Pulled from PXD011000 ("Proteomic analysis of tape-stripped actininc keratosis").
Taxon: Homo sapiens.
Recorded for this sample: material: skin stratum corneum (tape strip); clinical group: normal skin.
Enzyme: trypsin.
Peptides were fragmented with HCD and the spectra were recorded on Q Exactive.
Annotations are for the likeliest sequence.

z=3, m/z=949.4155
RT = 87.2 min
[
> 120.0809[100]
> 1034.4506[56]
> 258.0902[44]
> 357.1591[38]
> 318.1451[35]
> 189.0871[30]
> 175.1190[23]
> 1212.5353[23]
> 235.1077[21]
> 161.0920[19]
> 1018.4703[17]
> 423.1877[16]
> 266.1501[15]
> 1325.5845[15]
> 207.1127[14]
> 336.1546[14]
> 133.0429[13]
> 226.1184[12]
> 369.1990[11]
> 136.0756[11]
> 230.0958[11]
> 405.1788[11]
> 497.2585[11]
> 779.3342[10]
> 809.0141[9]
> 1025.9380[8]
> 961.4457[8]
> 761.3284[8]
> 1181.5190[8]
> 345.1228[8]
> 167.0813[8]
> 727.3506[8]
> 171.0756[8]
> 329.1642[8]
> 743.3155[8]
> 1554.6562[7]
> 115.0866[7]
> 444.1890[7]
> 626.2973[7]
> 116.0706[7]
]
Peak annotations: {"175.1190": "y1 +R", "369.1990": "y2 +H[Carbamidomethyl]", "497.2585": "y3 +Q", "626.2973": "y4 +E", "727.3506": "y5 +T", "961.4457": "y7 +SF", "1018.4703": "y8 +G", "1181.5190": "y9 +Y", "1325.5845": "y11 +GS", "1034.4506": "y17^2+", "1212.5353": "y20^2+ +PC[Carbamidomethyl]V", "189.0871": "b2 +TS", "336.1546": "b3 +F", "423.1877": "b4 +S", "779.3342": "b7 +PC[Carbamidomethyl]V", "1025.9380": "y17-NH3^2+", "171.0756": "b2-H2O", "318.1451": "b3-H2O", "405.1788": "b4-H2O", "761.3284": "b7-H2O", "161.0920": "a2", "207.1127": "SF-CO internal", "226.1184": "PQ internal", "230.0958": "PC[Carbamidomethyl]-CO internal", "235.1077": "SF internal", "258.0902": "PC[Carbamidomethyl] internal", "345.1228": "SPC[Carbamidomethyl] internal", "357.1591": "PC[Carbamidomethyl]V internal", "444.1890": "SPC[Carbamidomethyl]V internal", "743.3155": "PQC[Carbamidomethyl]QTQ internal", "120.0809": "F immonium", "133.0429": "C(cam) immonium", "136.0756": "Y immonium"}
Suggested sequence: TSFSPC[Carbamidomethyl]VPQC[Carbamidomethyl]QTQGSYGSFTEQH[Carbamidomethyl]R (prob. 90%)
Elemental formula: C119H176N36O42S2
Backbone bonds with an ion: 13 of 23
Protein match: Keratinocyte proline-rich protein (KPRP, Q5T749)
Location: 225-248